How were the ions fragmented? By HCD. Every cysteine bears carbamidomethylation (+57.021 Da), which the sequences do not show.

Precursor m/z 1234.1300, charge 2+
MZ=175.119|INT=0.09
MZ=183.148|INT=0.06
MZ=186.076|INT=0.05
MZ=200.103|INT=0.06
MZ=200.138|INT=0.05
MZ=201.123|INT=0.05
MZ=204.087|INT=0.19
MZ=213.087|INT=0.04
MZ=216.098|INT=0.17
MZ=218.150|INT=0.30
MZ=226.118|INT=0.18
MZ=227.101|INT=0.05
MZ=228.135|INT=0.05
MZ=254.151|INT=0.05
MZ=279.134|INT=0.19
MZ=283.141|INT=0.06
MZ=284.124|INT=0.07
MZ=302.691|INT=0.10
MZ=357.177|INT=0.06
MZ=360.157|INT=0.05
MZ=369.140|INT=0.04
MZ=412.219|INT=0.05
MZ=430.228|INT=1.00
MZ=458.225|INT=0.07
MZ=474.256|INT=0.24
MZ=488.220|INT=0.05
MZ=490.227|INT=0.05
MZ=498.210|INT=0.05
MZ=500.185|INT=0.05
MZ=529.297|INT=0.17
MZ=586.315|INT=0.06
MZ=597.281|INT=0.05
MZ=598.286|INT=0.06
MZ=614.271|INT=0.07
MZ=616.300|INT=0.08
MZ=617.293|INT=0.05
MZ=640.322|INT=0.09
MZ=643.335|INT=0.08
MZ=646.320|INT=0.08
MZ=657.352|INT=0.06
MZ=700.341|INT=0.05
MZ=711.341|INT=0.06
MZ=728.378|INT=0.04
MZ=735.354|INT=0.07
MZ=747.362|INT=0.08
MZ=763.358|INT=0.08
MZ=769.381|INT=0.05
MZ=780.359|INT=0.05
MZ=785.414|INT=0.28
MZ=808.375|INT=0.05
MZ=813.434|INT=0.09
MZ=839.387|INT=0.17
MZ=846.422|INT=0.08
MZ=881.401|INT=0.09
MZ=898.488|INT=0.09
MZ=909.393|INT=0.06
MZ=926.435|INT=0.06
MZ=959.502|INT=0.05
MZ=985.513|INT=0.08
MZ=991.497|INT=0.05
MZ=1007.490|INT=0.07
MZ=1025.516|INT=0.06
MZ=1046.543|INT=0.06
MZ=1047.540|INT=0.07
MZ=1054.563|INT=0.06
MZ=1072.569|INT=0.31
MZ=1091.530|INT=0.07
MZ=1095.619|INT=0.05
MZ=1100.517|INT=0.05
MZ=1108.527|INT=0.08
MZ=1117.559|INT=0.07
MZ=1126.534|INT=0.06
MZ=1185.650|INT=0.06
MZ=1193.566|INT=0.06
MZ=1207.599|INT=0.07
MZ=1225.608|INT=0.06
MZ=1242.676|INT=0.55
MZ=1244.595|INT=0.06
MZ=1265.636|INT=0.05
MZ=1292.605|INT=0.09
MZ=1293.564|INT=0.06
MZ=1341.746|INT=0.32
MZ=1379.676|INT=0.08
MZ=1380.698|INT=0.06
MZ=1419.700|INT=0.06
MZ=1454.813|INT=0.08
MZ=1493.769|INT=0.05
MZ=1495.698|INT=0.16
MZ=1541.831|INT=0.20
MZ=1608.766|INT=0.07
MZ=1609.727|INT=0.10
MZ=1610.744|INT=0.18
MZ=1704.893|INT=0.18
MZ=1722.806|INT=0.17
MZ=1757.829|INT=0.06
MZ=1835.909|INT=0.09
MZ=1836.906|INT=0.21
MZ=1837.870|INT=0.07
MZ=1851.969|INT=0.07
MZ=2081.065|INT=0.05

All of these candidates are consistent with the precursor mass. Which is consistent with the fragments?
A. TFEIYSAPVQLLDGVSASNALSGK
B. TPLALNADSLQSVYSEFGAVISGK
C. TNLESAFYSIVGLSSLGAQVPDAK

TNLESAFYSIVGLSSLGAQVPDAK, choice C. b and y ion matches: 0 for A, 1 for B and 22 for C.

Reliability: 0.99
What each peak is: 200.10 is internal AQ; 200.14 is y2-H2O; 201.12 is y2-NH3; 213.09 is internal PD; 216.10 is b2; 218.15 is y2; 228.14 is internal NL; 284.12 is internal PDA; 357.18 is internal NLE; 412.22 is y4-H2O; 430.23 is y4; 458.23 is b4; 529.30 is y5; 598.29 is b6-H2O; 616.30 is b6; 640.32 is y6-NH3; 657.35 is y6; 763.36 is b7; 785.41 is y8; 898.49 is y9; 909.39 is b8-NH3; 926.44 is b8; 985.51 is y10; 1054.56 is y11-H2O; 1072.57 is y11; 1108.53 is b10-H2O; 1126.53 is b10; 1185.65 is y12; 1207.60 is b11-H2O; 1225.61 is b11; 1242.68 is y13; 1341.75 is y14; 1454.81 is y15; 1541.83 is y16; 1704.89 is y17; 1851.97 is y18